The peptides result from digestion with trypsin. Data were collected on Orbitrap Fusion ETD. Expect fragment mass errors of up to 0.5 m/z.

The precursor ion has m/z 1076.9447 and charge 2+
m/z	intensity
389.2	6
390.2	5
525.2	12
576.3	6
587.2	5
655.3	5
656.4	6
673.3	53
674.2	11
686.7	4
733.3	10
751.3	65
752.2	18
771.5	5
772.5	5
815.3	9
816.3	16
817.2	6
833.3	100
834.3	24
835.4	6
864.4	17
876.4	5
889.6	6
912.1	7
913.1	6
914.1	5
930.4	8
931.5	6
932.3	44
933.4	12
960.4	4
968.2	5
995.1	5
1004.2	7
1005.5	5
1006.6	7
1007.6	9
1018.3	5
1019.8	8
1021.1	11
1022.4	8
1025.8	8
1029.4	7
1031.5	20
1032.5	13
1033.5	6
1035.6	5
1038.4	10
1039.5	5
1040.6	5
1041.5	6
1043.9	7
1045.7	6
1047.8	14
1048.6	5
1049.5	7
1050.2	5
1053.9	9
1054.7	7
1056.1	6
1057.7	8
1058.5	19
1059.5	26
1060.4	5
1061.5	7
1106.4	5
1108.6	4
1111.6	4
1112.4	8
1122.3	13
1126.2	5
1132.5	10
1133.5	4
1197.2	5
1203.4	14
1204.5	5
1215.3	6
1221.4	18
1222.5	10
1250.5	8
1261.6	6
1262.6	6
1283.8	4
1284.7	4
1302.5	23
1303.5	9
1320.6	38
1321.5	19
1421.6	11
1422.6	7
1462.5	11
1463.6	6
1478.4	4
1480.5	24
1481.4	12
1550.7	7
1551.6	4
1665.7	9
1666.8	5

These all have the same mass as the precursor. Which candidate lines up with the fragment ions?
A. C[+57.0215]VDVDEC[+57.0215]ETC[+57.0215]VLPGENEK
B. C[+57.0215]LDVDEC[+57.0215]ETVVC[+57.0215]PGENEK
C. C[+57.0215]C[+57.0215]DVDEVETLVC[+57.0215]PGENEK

Candidate B. b and y ions matched in the spectrum: 8 for A, 17 for B and 12 for C.

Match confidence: secure, 99%
Assigned peaks:
mz,ion
389.2,b3+
390.2,y3+
576.3,y5+
655.3,y6-H2O+
656.4,y6-NH3+
673.3,y6+
674.2,y6+ isotope
815.3,y7-H2O+
816.3,y7-NH3+
817.2,y7-NH3+ isotope
833.3,y7+
834.3,y7+ isotope
932.3,y8+
933.4,y8+ isotope
1031.5,y9+
1032.5,y9+ isotope
1122.3,b9+
1132.5,y10+
1133.5,y10+ isotope
1203.4,b10-H2O+
1204.5,b10-H2O+ isotope
1221.4,b10+
1222.5,b10+ isotope
1261.6,y11+
1262.6,y11+ isotope
1302.5,b11-H2O+
1303.5,b11-H2O+ isotope
1320.6,b11+
1321.5,b11+ isotope
1421.6,y12+
1422.6,y12+ isotope
1462.5,b12-H2O+
1463.6,b12-H2O+ isotope
1480.5,b12+
1481.4,b12+ isotope
1550.7,y13+
1551.6,y13+ isotope
1665.7,y14+
1666.8,y14+ isotope